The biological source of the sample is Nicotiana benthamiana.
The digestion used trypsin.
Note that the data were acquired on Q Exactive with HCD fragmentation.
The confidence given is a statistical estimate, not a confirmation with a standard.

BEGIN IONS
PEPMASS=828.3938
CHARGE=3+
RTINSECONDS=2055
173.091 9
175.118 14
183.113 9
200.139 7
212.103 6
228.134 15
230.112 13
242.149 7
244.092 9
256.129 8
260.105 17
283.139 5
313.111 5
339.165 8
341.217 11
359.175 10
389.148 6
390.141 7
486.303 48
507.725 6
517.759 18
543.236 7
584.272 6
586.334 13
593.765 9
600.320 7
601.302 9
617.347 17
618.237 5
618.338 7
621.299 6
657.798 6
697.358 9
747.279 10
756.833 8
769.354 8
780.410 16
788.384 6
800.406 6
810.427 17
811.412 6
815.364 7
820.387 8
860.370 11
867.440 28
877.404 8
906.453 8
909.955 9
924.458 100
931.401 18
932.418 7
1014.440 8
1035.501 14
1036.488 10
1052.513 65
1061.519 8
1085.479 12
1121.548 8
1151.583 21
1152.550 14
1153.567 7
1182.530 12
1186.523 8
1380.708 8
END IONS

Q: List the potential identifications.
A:
1. AGDSSAEELATATQVQGSYMPITR (prob. 99%)

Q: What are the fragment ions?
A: AT internal at 173.09; y1 at 175.12; QV-28 internal at 200.14; TQ-18 internal at 212.10; QV internal at 228.13; TQ internal at 230.11; b3 at 244.09; b4-18 at 313.11; y4 at 486.30; y9-18^2 at 517.76; y5-17 at 600.32; y5 at 617.35; b7 at 618.24; b8 at 747.28; y6 at 780.41; b9 at 860.37; y7 at 867.44; y8-18 at 906.45; y8 at 924.46; b10 at 931.40; b11-18 at 1014.44; y9-17 at 1035.50; y9 at 1052.51; b12-18 at 1085.48; y10 at 1151.58; b13-18 at 1186.52; y12 at 1380.71